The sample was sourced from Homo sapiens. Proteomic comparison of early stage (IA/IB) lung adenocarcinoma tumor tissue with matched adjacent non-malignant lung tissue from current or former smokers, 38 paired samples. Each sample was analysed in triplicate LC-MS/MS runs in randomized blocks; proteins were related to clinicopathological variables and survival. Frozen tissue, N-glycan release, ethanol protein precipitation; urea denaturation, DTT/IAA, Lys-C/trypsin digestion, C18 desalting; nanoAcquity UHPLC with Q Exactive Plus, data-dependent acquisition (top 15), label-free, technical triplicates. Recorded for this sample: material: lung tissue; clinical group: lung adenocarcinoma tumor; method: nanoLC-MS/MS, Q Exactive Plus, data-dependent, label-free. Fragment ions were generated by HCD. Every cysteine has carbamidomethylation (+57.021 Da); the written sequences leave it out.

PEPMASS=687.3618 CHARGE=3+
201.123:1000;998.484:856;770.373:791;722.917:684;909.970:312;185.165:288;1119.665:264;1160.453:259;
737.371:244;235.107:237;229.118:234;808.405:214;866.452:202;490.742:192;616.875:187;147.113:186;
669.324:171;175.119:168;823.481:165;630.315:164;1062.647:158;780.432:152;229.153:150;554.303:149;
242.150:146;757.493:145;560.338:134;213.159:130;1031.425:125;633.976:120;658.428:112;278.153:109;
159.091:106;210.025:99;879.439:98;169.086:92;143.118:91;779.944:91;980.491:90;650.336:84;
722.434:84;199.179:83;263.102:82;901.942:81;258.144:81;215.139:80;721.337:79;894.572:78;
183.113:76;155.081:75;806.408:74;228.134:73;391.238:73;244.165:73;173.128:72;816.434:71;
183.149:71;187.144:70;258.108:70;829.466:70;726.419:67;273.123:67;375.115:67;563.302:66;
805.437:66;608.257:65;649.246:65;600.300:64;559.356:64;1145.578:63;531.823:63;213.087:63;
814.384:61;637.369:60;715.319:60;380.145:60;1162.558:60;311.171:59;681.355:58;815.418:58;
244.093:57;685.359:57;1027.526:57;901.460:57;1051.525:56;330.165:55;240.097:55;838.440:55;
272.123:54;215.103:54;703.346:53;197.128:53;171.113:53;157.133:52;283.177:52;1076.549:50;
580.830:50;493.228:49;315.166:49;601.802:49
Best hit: AGLSGDDPDLGPAHVVTVIAR, 99%
Molecular formula: C89H146N26O30
Precursor error: -3.0 ppm
Share of listed intensity explained: 24%
Organism: Homo sapiens
Precursor neutral mass: 2059.064 Da
Residues whose order the peaks leave open: A1-L3, G5-D6, P8-D9, P12-H14, T17-A20
Identified fragments:
| m/z | ion |
|---|---|
| 175.12 | y1 |
| 242.15 | b3 |
| 258.14 | int(GLS) |
| 311.17 | b4-H2O |
| 315.17 | int(GLSG) |
| 375.12 | int(SGDD) |
| 531.82 | y10 2+ |
| 559.36 | y5 |
| 560.34 | y11 2+ |
| 616.88 | y12 2+ |
| 658.43 | y6 |
| 681.36 | precursor-H2O 3+ |
| 722.92 | y14 2+ |
| 757.49 | y7 |
| 780.43 | y15 2+ |
| 866.45 | y17 2+ |
| 901.46 | y18-NH3 2+ |
| 909.97 | y18 2+ |
| 1062.65 | y10 |
| 1119.67 | y11 |